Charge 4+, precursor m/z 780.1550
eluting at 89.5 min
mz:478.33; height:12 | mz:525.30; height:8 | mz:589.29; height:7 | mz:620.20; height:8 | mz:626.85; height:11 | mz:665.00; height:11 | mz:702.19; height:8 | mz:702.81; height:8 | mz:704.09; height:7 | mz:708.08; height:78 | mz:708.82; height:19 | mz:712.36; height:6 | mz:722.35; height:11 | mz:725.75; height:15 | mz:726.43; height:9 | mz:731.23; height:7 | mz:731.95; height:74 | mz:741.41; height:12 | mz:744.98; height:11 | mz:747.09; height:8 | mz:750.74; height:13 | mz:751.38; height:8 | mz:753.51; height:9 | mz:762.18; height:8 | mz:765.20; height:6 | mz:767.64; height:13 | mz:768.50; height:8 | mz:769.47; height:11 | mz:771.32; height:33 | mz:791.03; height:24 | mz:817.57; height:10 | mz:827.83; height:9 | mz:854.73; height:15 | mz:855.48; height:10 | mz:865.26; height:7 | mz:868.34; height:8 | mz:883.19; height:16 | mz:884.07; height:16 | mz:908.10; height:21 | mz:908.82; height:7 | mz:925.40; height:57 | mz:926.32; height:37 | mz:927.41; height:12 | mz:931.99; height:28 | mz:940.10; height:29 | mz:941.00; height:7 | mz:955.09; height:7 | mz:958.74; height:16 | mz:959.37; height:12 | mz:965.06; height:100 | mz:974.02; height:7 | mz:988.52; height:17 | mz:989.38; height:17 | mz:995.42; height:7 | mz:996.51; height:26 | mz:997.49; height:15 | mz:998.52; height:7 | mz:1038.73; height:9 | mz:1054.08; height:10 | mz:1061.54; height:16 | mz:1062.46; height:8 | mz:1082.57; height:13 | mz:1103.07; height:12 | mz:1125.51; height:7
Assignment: EK[Label:13C(6)15N(2)]FEPTVFR[Label:13C(6)15N(4)]DTLVQGLNEAGDDLEAVAK[Label:13C(6)15N(2)]
Confidence in the match: 0.99
Alternatives: none found
Chemical formula: C118[13C]18H215N27[15N]8O47 | Calculated monoisotopic mass: 3116.5876 Da | Precursor error: +1.0 ppm | Cleavages seen: 9 of 27 | Species: Homo sapiens | Observed mass: 3116.591 Da | Residues whose order the peaks leave open: E1-L12, Q14-L16, N17-E18, D22-L23, E24-V26, A27-K28
Fragment annotation: 525.30 [y_5], 708.08 [b_18+++], 712.36 [a_6], 722.35 [b_6-H2O], 731.95 [b_19+++], 741.41 [b_12++], 753.51 [y_7], 769.47 [y_15++], 791.03 [b_13++], 868.34 [y_8], 925.40 [y_9], 926.32 [y_9 isotope], 940.10 [b_16++], 965.06 [b_26+++], 996.51 [y_10], 997.49 [y_10 isotope], 1061.54 [b_18++]

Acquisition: Organism(s): Homo sapiens. Sample details: strain: HEK293; material: cells; genotype: stable BZW2 expression; extract: anti-FLAG immunoprecipitation. Protein digestion was performed with trypsin. The measurements used Orbitrap Fusion as the mass spectrometer and CID for fragmentation. Fragment masses are of low resolution, good to about 0.5 m/z.